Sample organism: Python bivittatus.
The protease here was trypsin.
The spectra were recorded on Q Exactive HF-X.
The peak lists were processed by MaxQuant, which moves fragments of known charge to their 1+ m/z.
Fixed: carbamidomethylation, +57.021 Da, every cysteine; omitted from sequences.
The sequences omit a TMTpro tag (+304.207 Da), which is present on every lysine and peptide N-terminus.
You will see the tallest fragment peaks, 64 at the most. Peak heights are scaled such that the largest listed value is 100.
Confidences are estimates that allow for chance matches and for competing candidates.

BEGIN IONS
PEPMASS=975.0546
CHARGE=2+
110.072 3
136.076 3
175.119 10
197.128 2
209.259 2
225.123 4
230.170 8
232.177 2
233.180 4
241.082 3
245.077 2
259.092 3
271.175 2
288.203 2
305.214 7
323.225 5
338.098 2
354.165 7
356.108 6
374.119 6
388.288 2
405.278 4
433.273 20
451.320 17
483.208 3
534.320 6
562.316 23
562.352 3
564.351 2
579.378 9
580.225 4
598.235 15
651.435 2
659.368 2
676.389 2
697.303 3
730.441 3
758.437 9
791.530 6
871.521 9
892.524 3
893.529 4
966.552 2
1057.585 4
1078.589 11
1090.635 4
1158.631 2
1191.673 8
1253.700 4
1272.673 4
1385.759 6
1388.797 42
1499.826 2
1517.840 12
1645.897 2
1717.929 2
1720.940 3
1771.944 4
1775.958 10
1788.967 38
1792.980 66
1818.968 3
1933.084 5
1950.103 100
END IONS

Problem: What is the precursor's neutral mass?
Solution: Multiplying (m/z − 1.00728) by 2 gives a neutral mass of 1948.095 Da.

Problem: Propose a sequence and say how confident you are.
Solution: QEPVLGETNIYLLR
Certainty: high, 99%

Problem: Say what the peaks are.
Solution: b2 = 562.316 | b1 = 433.273 | y9 = 1078.589 | y1 = 175.119 | b4 = 758.437 | b5 = 871.521 | y10 = 1191.673 | whole tag = 305.214 | a2 = 534.320 | b10 = 1385.759 | a1 = 405.278 | b9 = 1272.673 | b7 = 1057.585 | imm Y = 136.076 | y7 = 892.524 | a4 = 730.441 | y4 = 564.351 | b3 = 659.368 | b8 = 1158.631 | y2 = 288.203 | y2-NH3 = 271.175

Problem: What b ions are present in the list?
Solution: b1, b2, b3, b4, b5, b7, b8, b9 and b10.

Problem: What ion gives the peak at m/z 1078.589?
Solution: Ion y9 is the peak at m/z 1078.589: the last 9 residues (GETNIYLLR), charge 1+.

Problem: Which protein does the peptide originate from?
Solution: [histone H3]-lysine(4) N-trimethyltransferase (SMYD1, A0A9F2WFV7), residues 335 to 348.